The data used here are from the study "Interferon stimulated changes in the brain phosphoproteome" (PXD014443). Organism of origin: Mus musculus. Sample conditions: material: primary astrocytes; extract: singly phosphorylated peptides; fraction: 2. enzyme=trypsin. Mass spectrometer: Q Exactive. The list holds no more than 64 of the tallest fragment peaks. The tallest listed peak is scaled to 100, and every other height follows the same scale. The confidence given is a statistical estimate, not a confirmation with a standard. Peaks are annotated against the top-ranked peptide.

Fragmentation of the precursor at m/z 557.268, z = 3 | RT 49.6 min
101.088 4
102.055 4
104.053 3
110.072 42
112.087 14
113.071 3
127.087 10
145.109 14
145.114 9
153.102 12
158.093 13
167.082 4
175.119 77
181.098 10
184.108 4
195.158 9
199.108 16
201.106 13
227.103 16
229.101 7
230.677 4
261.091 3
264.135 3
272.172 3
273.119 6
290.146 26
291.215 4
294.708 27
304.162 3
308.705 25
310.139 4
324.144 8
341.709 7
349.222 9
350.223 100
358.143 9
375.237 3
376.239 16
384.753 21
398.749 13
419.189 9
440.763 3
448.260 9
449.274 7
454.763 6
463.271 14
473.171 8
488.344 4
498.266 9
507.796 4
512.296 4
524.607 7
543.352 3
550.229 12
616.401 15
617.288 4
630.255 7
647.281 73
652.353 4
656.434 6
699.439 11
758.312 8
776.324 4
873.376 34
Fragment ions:
102.055: imm. E
104.053: imm. M
112.087: imm. R-NH3
145.109: tag ion
158.093: y1-NH3
175.119: y1
199.108: PE-CO internal
201.106: PM-CO internal
227.103: PE internal
229.101: PM internal
261.091: ME internal
273.119: y2-NH3
290.146: y2
308.705: b3^2
324.144: y5^2
350.223: b4-H3PO4^2
358.143: EPM internal
398.749: b5-H3PO4^2
419.189: y3
463.271: b6-H3PO4^2
473.171: PMED internal
488.344: b2
524.607: p-H3PO4^3
550.229: y4
616.401: b3
630.255: y5-NH3
647.281: y5
699.439: b4-H3PO4
758.312: y6-H2O
776.324: y6
873.376: y7
Best hit: (itraq4)-K(itraq4)AQT(ph)PEPMEDR (99%)
PTMs: an iTRAQ 4-plex tag on the N-terminus, an iTRAQ 4-plex tag on K1 and phosphorylation on T4
Molecular formula: C61[13C]6H113N18[15N]2O25PS
Explained intensity: 68%
Bond coverage: 9 of 10
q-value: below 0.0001
Residues the ladder does not order: K1-A2